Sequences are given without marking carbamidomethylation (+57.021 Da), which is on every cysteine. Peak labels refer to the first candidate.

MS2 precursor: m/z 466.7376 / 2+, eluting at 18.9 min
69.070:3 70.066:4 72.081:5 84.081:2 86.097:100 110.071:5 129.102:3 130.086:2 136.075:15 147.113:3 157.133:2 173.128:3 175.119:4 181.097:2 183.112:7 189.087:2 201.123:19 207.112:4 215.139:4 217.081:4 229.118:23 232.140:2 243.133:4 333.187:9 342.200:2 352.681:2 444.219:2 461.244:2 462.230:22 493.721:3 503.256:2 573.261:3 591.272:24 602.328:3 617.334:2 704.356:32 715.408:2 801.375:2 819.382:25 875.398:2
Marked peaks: 86.097 is imm(L/I); 704.356 is y6; 819.382 is y7; 591.272 is y5; 229.118 is b2; 462.230 is y4; 201.123 is a2; 333.187 is y3; 243.133 is internal LE; 175.119 is y1; 215.139 is internal LE-CO; 573.261 is y5-H2O; 342.200 is b3; 232.140 is y2; 352.681 is y6²⁺; 444.219 is y4-H2O; 801.375 is y7-H2O
Possible peptides:
- IDLEETGR (confidence 99%)
Chemical formula: C38H65N11O16
Precursor mass error: -0.5 ppm
Matched intensity: 77%
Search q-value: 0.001

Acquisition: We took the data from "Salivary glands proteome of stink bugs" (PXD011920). Salivary glands of four mature females per species dissected, sonicated in extraction buffer, centrifuged; reduced, alkylated, 2D Clean-Up Kit, in-solution trypsin digestion; nanoLC-ESI Q Exactive Plus, positive mode. Experimental condition: material: salivary glands (mature females); extract: soluble protein, trypsin digest. Proteolysis: trypsin. The experiment used Q Exactive Plus as its mass spectrometer.